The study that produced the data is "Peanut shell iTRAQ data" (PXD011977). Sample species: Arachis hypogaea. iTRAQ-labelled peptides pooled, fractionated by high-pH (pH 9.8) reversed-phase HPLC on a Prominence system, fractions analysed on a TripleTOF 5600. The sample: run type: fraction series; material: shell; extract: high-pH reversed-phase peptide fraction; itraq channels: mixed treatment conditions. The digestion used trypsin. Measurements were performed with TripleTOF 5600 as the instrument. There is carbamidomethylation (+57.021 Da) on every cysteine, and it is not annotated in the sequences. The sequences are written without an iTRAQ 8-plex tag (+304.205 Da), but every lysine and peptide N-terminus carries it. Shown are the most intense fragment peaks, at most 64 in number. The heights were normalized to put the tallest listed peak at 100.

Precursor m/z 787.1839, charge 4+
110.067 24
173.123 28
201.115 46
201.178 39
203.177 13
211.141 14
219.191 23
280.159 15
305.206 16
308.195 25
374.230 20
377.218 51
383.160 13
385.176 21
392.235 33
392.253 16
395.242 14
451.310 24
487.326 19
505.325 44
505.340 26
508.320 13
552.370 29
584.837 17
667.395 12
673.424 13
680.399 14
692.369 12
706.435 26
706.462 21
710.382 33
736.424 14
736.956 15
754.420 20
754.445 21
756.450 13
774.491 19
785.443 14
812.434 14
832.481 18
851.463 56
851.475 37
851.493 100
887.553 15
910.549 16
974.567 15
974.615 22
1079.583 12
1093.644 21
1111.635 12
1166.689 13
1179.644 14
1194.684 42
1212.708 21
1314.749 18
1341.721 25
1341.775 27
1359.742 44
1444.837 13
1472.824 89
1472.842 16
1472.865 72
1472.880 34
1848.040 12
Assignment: SLPATISHTFLPPISLSDLPSDTK
Confidence: 99%
PTMs: only the fixed ones
Chemical formula: C129[13C]14H233N33[15N]2O43
Cleavages seen: 15 of 23
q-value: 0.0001
Neutral mass: 3144.706 Da
Explained peaks: [(308.195, "internal LPP"), (451.310, "y1"), (487.326, "b2-H2O"), (505.325, "b2"), (552.370, "y2"), (667.395, "y3"), (673.424, "b4"), (736.424, "y4-H2O"), (754.420, "y4"), (756.450, "b5-H2O"), (785.443, "b12++"), (851.475, "y5"), (887.553, "b6"), (974.567, "b7"), (1079.583, "y7"), (1093.644, "b8-H2O"), (1111.635, "b8"), (1194.684, "b9-H2O"), (1212.708, "b9"), (1341.721, "b10-H2O"), (1359.742, "b10"), (1444.837, "a11"), (1472.842, "b11")]